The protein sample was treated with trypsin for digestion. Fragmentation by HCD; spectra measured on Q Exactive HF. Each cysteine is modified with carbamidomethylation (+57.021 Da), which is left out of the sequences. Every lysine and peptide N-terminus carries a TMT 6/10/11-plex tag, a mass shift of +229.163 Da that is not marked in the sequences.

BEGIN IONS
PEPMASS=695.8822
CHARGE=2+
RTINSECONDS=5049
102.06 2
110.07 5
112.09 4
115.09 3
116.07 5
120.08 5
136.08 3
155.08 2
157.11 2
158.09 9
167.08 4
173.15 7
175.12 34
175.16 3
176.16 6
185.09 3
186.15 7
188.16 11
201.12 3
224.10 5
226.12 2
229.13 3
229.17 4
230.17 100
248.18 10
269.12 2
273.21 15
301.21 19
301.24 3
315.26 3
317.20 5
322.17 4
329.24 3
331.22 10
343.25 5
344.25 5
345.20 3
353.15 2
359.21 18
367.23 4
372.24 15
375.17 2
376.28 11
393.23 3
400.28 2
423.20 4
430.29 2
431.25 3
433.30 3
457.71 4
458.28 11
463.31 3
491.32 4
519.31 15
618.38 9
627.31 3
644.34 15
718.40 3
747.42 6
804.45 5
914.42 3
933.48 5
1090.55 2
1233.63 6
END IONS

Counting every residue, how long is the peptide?
11 amino acid residues.

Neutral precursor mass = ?
1389.750 Da [(m/z − 1.00728) × 2].

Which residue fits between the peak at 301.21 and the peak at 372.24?
Subtraction gives 71.03, which matches the residue mass of alanine (A) (71.04).

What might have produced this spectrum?
AAFVEGPSVER [confident, 99%]

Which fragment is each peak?
102.06 -> imm(E), 112.09 -> imm(R-NH3), 120.08 -> imm(F), 157.11 -> y1-H2O, 158.09 -> y1-NH3, 175.12 -> y1, 230.17 -> whole tag, 273.21 -> a1, 301.21 -> b1, 344.25 -> a2, 372.24 -> b2, 491.32 -> a3, 519.31 -> b3, 618.38 -> b4, 627.31 -> y6-NH3, 644.34 -> y6, 747.42 -> b5, 804.45 -> b6, 1090.55 -> y10

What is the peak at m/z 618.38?
Peak m/z 618.38 -> b4: the first 4 residues (AAFV), charge 1+.

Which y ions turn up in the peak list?
y1, y6 and y10.